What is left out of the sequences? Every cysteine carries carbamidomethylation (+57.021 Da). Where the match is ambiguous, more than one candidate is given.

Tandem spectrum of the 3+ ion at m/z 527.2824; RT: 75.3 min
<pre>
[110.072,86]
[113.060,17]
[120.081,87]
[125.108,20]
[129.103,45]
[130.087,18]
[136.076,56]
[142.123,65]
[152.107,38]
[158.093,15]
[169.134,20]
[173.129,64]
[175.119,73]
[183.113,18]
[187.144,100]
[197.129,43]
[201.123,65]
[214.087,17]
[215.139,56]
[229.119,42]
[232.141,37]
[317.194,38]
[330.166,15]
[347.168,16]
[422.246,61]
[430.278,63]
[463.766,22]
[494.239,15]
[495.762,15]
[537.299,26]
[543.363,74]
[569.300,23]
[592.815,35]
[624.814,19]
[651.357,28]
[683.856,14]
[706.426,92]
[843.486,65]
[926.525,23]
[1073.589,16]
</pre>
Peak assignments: y(1) 175.119 | y(3) 317.194 | y(4) 430.278 | y(5) 543.363 | y(6) 706.426 | y(7) 843.486 | y(7)(2+) 422.246 | y(8)(2+) 495.762 | y(9)(2+) 569.300 | b(2) 215.139 | y(1)-17 158.093 | y(8)-64 926.525 | y(8)-64(2+) 463.766 | y(9)-64 1073.589 | y(9)-64(2+) 537.299 | y(10)-18(2+) 624.814 | b(2)-18 197.129 | a(2) 187.144 | internal TV-28 173.129 | internal TV-18 183.113 | internal TV 201.123 | internal VE 229.119 | internal TVE 330.166 | imm(H) 110.072 | imm(F) 120.081 | imm(Y) 136.076
Suggested sequence: LTVEFM[Oxidation]HYIIAAR, 99%
PTMs: oxidation on M6 | Molecular formula: C73H114N18O19S | Calculated monoisotopic mass: 1578.8228 Da | Share of listed intensity explained: 77% | Species: Homo sapiens

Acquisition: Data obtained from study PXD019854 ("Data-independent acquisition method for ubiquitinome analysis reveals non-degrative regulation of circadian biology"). Organism of origin: Homo sapiens. Digest: trypsin. MS2 spectra: HCD, acquired on Q Exactive.